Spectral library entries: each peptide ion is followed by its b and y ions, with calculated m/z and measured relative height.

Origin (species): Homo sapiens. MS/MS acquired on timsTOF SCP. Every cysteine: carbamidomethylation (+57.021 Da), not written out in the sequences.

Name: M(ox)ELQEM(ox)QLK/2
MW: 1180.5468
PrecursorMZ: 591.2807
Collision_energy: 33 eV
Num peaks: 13
260.20 48 y2
277.09 82 b2
388.26 55 y3
390.17 46 b3
518.23 100 b4
535.29 50 y4
647.27 75 b5
664.33 29 y5
792.39 92 y6
905.48 45 y7
922.36 75 b7
1034.52 35 y8
1035.45 14 b8

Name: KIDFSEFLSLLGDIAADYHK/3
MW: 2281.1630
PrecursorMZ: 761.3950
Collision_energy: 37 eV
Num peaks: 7
357.21 100 b3
551.78 60 y10^2
633.30 94 y5
720.36 21 b6
817.42 38 y7
867.42 30 b7
1102.55 65 y10

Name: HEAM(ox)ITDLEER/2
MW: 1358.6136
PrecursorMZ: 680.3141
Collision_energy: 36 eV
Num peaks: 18
267.11 55 b2
304.16 63 y2
338.15 81 b3
433.20 37 y3
485.18 66 b4
546.29 100 y4
598.27 49 b5
661.32 30 y5
699.31 43 b6
762.36 47 y6
814.34 32 b7
875.45 53 y7
927.42 13 b8
1022.48 50 y8
1056.47 25 b9
1093.52 49 y9
1185.51 43 b10
1222.56 40 y10

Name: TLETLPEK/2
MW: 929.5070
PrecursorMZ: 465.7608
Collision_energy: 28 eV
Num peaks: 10
215.14 74 b2
276.16 100 y2
344.18 48 b3
373.21 86 y3
445.23 47 b4
486.29 57 y4
587.34 46 y5
655.37 46 b6
716.38 74 y6
829.47 36 y7

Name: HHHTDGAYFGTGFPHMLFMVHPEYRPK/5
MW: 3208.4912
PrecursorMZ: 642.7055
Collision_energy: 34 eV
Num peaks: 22
275.13 43 b2
343.14 60 b6^2
378.66 76 b7^2
395.22 63 y6^2
412.18 54 b3
460.19 60 b8^2
463.75 60 y7^2
578.80 83 y9^2
612.76 48 b11^2
628.26 13 b5
652.33 70 y10^2
685.28 27 b6
692.37 66 y5
708.88 46 y11^2
756.32 30 b7
774.40 16 y12^2
789.43 31 y6
891.45 100 y14^2
919.38 31 b8
926.48 40 y7
1025.55 35 y8
1303.66 29 y10

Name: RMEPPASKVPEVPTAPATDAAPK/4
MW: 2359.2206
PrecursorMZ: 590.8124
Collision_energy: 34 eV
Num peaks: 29
244.17 31 y2
257.63 30 b4^2
288.15 32 b2
315.20 40 y3
385.71 67 y8^2
386.24 50 y4
417.19 28 b3
421.22 33 y9^2
449.23 37 b8^2
498.77 53 b9^2
501.27 30 y5
514.24 29 b4
520.27 43 y11^2
547.29 39 b10^2
602.31 40 y6
611.82 100 b11^2
661.35 55 b12^2
673.35 83 y7
682.33 28 b6
760.40 39 b14^2
769.37 56 b7
770.40 73 y8
795.92 58 b15^2
796.44 28 y16^2
841.44 7 y9
897.46 24 b8
942.49 25 y10
996.53 26 b9
1039.54 32 y11

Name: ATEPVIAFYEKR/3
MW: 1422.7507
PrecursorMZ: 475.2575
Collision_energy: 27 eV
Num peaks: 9
302.13 73 b3
303.21 84 y2
432.26 100 y3
463.76 68 y7^2
513.29 98 y8^2
561.82 37 y9^2
595.32 47 y4
813.43 66 y6
926.51 36 y7

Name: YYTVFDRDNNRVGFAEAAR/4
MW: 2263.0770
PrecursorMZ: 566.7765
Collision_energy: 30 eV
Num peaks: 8
246.16 60 y2
327.13 66 b2
488.77 68 y9^2
517.27 100 y5
602.81 81 y11^2
721.36 67 y7
820.43 55 y8
869.42 87 y15^2

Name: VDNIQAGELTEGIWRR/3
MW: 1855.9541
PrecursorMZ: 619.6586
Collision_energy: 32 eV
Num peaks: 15
329.15 76 b3
344.21 100 y5^2
515.79 84 y8^2
517.30 32 y3
608.83 78 y10^2
641.33 52 b6
644.34 72 y11^2
687.40 45 y5
708.37 67 y12^2
764.92 51 y13^2
821.94 76 y14^2
879.45 51 y15^2
917.50 28 y7
1170.56 26 b11
1287.68 14 y11